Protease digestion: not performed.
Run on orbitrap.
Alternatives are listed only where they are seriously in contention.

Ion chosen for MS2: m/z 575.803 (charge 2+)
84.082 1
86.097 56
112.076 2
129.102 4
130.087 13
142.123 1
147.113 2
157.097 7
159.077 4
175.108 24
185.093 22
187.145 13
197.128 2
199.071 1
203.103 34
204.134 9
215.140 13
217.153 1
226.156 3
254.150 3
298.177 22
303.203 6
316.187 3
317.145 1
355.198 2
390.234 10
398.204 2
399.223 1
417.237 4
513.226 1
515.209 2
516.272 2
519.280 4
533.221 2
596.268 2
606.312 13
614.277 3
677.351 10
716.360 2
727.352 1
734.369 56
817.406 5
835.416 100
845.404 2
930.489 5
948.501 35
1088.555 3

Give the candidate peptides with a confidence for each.
#1 TTITGASESVGK, high

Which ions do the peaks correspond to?
imm K-NH3 (84.082); imm L/I (86.097); y1-H2O (129.102); y1-NH3 (130.087); y1 (147.113); int. VG (157.097); int. TG (159.077); a2 (175.108); b2-H2O (185.093); int. TI-CO (187.145); int. TI-H2O (197.128); b2 (203.103); y2 (204.134); int. TI (215.140); b3-H2O (298.177); y3 (303.203); b3 (316.187); int. TGAS (317.145); y4 (390.234); b4-H2O (399.223); b4 (417.237); y11-H2O(2+) (516.272); y5 (519.280); y6 (606.312); y7 (677.351); y8-H2O (716.360); y8 (734.369); y9-H2O (817.406); y9 (835.416); y10-H2O (930.489); y10 (948.501)